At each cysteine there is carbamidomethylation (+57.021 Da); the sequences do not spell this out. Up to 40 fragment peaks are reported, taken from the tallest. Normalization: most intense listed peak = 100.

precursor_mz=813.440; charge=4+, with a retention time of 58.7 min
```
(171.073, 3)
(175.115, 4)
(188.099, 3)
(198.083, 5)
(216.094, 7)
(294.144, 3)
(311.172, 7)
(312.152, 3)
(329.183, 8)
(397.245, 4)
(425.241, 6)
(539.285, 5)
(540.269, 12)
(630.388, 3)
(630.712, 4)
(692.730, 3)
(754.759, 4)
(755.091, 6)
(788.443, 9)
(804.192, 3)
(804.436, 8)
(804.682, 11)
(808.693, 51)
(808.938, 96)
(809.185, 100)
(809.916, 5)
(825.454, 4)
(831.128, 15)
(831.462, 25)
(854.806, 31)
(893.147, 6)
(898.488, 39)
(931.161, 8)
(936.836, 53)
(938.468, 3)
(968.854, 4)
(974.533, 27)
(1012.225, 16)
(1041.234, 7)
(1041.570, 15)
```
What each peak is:
311.172  b3-H2O
312.152  b3-NH3
329.183  b3
425.241  b4-NH3
539.285  b5-H2O
540.269  b5-NH3
630.388  y10²⁺
630.712  y15³⁺
692.730  y17³⁺
754.759  y18³⁺
755.091  y18³⁺+i
788.443  y19³⁺
808.693  precursor-H2O⁴⁺
808.938  precursor-NH3⁴⁺
809.185  precursor-NH3⁴⁺+i
831.128  y20³⁺
831.462  y20³⁺+i
854.806  y21³⁺
898.488  y22³⁺
936.836  y23³⁺
974.533  y24³⁺
1012.225  y25³⁺
1041.234  y26³⁺
1041.570  y26³⁺+i
Likeliest peptide: QSLLDMAQTWGEFRVVERTITMKQLLR selected as M+1
Reliability: 90%
Modified residues: none; Formula: C143H237N41O41S2; Calculated monoisotopic mass: 3248.7162 Da; Intensity explained: 87%; Organism: Homo sapiens; Observed mass: 3249.731 Da (M+1 peak); Stretches of unproven order: G11-E12, F13-E17, R18-R27

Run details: Sample: Homo sapiens. Proteins were digested with trypsin. Fragmentation technique: HCD.